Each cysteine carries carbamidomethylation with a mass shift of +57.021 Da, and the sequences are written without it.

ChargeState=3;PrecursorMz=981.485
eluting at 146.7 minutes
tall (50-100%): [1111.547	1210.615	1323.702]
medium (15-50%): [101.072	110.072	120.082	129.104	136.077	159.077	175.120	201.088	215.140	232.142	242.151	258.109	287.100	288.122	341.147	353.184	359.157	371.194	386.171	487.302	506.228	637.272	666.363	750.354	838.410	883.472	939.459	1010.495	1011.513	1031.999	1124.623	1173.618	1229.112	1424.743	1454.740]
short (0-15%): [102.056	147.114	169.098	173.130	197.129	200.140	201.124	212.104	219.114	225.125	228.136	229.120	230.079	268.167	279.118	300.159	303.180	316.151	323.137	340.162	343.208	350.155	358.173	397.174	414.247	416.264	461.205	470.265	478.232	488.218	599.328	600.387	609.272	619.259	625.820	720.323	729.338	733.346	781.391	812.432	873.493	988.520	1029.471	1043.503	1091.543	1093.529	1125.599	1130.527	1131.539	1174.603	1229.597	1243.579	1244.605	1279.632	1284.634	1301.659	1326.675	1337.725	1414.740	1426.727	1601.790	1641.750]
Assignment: SLDMLGMHGSAAANTAIQNADCIIALGAR
Estimated confidence: good, 90%
Chemical formula: C121H204N38O41S3
Theoretical neutral mass: 2941.4208 Da
Matched intensity: 17%
Bonds covered: 14 of 28
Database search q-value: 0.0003
Protein: Acetolactate synthase (ILV2, A0A1D8PJF9)
Precursor neutral mass: 2941.433 Da
Order taken from the database: S1-L2, M4-S10, A11-T15, N19-A20, C22-I23, G27-A28
Ion assignments:
m/z 175.120: y1
m/z 303.180: y3
m/z 416.264: y4
m/z 487.302: y5
m/z 600.387: y6
m/z 873.493: y8
m/z 988.520: y9
m/z 1173.618: y11
m/z 1301.659: y12
m/z 1414.740: y13
m/z 201.124: b2
m/z 316.151: b3
m/z 1029.471: b10
m/z 729.338: b15(2+)
m/z 1641.750: b17
m/z 470.265: y5-NH3
m/z 1284.634: y12-NH3
m/z 506.228: b10-H2O(2+)
m/z 720.323: b15-H2O(2+)
m/z 173.130: a2
m/z 101.072: imm. Q
m/z 110.072: imm. H
Probable co-eluting peptide: TGEAFMIVTATGDSTFVGR, charge 2, m/z 980.48; its peaks: b2 159.077, y2 232.142, b3 288.122, b4 359.157, b6 637.272, y6 666.363, b7 750.354, y7 781.391, y8 838.410, y9 939.459, y10 1010.495, y11 1111.547, y12 1210.615, y13 1323.702, y14 1454.740

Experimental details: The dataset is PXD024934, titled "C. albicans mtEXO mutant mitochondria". Species of origin: Candida albicans. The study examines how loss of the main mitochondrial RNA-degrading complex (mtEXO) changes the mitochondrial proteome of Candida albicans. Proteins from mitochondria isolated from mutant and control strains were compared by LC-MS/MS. Sample details: material: isolated mitochondria; extract: FASP trypsin digest. The digestion used trypsin. Note that the data were acquired on LTQ Orbitrap Elite with HCD fragmentation.